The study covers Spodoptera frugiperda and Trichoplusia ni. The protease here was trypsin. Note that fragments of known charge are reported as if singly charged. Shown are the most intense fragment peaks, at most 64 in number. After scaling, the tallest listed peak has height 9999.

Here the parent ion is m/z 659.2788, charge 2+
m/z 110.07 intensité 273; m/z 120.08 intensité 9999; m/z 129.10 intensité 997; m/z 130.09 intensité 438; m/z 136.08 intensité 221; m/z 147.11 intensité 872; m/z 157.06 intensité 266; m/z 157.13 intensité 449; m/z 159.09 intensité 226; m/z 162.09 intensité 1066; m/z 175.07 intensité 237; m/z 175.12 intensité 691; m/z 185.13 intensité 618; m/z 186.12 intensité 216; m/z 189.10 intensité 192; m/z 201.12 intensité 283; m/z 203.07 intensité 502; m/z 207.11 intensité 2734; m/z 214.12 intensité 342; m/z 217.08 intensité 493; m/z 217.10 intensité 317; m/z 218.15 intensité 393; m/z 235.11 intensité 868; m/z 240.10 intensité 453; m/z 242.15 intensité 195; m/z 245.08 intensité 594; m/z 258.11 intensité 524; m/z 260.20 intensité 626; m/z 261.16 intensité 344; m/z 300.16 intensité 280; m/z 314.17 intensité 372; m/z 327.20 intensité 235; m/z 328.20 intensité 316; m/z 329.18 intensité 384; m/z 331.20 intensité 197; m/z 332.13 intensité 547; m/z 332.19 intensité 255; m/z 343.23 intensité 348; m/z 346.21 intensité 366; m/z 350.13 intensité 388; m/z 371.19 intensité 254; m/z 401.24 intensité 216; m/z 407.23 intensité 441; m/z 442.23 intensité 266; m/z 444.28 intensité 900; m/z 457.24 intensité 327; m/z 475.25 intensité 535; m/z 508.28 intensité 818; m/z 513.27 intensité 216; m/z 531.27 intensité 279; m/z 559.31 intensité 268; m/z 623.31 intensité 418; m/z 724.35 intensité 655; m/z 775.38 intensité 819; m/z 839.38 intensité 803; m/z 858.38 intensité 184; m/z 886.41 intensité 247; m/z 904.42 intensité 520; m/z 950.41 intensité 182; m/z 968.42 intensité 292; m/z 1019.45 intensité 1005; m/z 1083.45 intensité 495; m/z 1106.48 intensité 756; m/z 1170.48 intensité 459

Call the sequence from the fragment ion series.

A precursor at m/z 659.2788 with charge 2+ means a neutral mass of 1316.543 Da.

y series, read from the C-terminus, beginning at water plus a proton (19.018):
y1 147.11: +128.09 = K
y2 260.20: +113.09 = L/I
y3 407.23: +147.03 = M(+15.99)
y4 508.28: +101.05 = T
y5 623.31: +115.03 = D
y6 724.35: +101.04 = T
y7 839.38: +115.03 = D
y8 968.42: +129.04 = E
y9 1083.45: +115.03 = D
y10 1170.48: +87.03 = S
From the end of the y ladder to the whole peptide (MH+): 147.07 = F

Series: b; read from: N-terminus; start: a proton (1.007):
b2 235.11: +234.10 = possibly A + Y, or F + S, or H + P (order not shown)
b3 350.13: +115.02 = D

The peptide matched here is FSDEDTDTM[+15.9949]IK; its mass is calculated as 1316.544 Da. The steps do not tell L from I, so the letters chosen there are not shown by the ladders.

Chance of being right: 0.99
Interpreted peaks: {"120.08": "F immonium", "207.11": "a2", "1019.45": "y9-CH4SO", "129.10": "y1-H2O", "444.28": "y4-CH4SO", "147.11": "y1", "235.11": "b2", "775.38": "y7-CH4SO", "508.28": "y4", "839.38": "y7", "1106.48": "y10-CH4SO", "724.35": "y6", "260.20": "y2", "245.08": "int DE", "332.13": "b3-H2O", "904.42": "y8-CH4SO", "203.07": "int SD", "1083.45": "y9", "217.08": "int DT", "1170.48": "y10", "407.23": "y3", "130.09": "y1-NH3", "623.31": "y5", "350.13": "b3", "343.23": "y3-CH4SO", "217.10": "b2-H2O", "968.42": "y8", "559.31": "y5-CH4SO", "175.07": "int SD-CO", "950.41": "y8-H2O"}